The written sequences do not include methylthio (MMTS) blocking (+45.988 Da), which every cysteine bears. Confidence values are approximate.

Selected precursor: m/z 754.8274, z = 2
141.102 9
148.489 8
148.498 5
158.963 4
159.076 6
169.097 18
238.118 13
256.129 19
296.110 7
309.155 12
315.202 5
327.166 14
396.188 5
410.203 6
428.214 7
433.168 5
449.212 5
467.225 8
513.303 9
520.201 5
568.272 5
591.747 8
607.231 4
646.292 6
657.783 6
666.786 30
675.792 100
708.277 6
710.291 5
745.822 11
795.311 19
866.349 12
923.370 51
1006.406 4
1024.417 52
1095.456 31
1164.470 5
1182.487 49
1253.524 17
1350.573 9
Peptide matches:
* GTPASATGASTSSHCK (0.99)
PTMs: only the fixed ones
Chemical formula: C58H97N19O24S2
Precursor mass error: +0.5 ppm
Matched intensity: 90%
Backbone bonds with an ion: 13 of 15
Protein match: Treacle protein (Tcof1, O08784)
Protein positions: 566-581
Neutral mass: 1507.640 Da
Annotated peaks: y2 296.110, y3 433.168, y4 520.201, y5 607.231, y6 708.277, y7 795.311, y8 866.349, y9 923.370, y10 1024.417, y11 1095.456, y12 1182.487, y12^2 591.747, y13 1253.524, y14 1350.573, y14^2 675.792, b2 159.076, b3 256.129, b4 327.166, y10-H2O 1006.406, y12-H2O 1164.470, y14-H2O^2 666.786, b3-H2O 238.118, b4-H2O 309.155, b5-H2O 396.188, b6-H2O 467.225, b7-H2O 568.272, p-H2O^2 745.822, int(PA-CO) 141.102, int(PA) 169.097, int(PASAT) 428.214

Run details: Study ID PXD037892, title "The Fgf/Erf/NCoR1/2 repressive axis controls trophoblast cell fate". Sample: Mus musculus. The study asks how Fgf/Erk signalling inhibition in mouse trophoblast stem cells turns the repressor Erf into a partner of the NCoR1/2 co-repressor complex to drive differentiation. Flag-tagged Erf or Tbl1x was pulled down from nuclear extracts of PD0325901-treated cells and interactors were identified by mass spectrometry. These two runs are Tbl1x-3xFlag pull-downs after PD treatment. Recorded for this sample: strain: TSGFP trophoblast stem cell line; material: trophoblast stem cells; genotype: Tbl1x-3xFlag overexpression; treatment: PD0325901; dose: 3 µM; extract: anti-FLAG co-immunoprecipitation of nuclear extract, on-bead digest; method: Orbitrap Fusion Lumos. Proteins were digested with trypsin. Fragmentation was done with HCD.